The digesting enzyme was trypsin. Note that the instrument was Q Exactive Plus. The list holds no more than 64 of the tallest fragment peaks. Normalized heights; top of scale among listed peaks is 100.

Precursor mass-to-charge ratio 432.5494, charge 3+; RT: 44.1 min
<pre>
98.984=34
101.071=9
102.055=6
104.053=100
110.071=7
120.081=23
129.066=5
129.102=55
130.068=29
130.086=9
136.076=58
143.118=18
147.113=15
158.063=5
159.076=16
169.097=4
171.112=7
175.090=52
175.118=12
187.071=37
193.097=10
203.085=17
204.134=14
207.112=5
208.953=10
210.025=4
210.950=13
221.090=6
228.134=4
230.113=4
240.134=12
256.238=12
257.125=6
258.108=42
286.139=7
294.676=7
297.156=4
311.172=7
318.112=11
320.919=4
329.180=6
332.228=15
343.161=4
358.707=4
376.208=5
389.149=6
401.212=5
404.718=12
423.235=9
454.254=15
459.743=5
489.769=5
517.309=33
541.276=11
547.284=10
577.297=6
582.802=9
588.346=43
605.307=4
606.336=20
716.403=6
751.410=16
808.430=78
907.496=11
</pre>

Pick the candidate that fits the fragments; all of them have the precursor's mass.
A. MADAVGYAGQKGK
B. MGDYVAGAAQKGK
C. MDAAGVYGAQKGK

A, MADAVGYAGQKGK. Matched b and y ions: 18 for A, 4 for B and 13 for C.

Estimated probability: 0.90
Fragment annotation:
147.113	y1
204.134	y2
332.228	y3
517.309	y5
588.346	y6
294.676	y6(2+)
751.410	y7
376.208	y7(2+)
808.430	y8
404.718	y8(2+)
907.496	y9
454.254	y9(2+)
489.769	y10(2+)
547.284	y11(2+)
582.802	y12(2+)
203.085	b2
318.112	b3
389.149	b4
129.102	y1-H2O
130.086	y1-NH3
175.090	a2
129.066	int(AG)
143.118	int(AV-CO)
159.076	int(AD-CO)
171.112	int(AV)
187.071	int(AD)
193.097	int(GY-CO)
221.090	int(GY)
228.134	int(AVG)
257.125	int(AGQ)
258.108	int(ADA)
286.139	int(DAV)
343.161	int(DAVG)
101.071	immonium Q
104.053	immonium M
136.076	immonium Y